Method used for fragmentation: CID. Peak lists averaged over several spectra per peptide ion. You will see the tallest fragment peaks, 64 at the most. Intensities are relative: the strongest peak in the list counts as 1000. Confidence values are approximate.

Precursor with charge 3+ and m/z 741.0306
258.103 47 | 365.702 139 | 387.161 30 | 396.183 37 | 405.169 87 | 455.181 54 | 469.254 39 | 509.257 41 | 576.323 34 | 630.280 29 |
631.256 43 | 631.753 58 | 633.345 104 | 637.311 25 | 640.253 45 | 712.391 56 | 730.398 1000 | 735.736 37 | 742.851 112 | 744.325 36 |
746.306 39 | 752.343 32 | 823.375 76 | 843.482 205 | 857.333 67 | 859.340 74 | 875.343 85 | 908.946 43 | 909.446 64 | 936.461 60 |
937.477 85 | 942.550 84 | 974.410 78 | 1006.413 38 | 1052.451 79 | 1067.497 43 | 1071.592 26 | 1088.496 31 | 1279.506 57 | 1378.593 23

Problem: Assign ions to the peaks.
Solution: b2 258.103; y8^2 365.702; b3-H2O 387.161; b3 405.169; int(PGAND) 455.181; y6 576.323; b6 630.280; y7 633.345; y8-H2O 712.391; y8 730.398; b7 744.325; y9 843.482; b8 859.340; y19^2 908.946; y19^2 13C 909.446; y10 942.550; b9 1006.413; y11 1071.592; b12 1279.506; b13 1378.593

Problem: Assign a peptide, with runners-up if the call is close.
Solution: EQFPGANDFGSEVIPGATSIGK [0.99]

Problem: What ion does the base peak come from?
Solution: The signal at m/z 730.398 corresponds to y8, namely the last 8 residues (PGATSIGK), charge 1+.

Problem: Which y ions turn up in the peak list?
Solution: y6, y7, y8, y9, y10, y11 and y19.

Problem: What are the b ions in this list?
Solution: b2, b3, b6, b7, b8, b9, b12 and b13.

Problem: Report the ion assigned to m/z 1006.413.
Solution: m/z 1006.413 corresponds to b9, i.e. the first 9 residues (EQFPGANDF), charge 1+.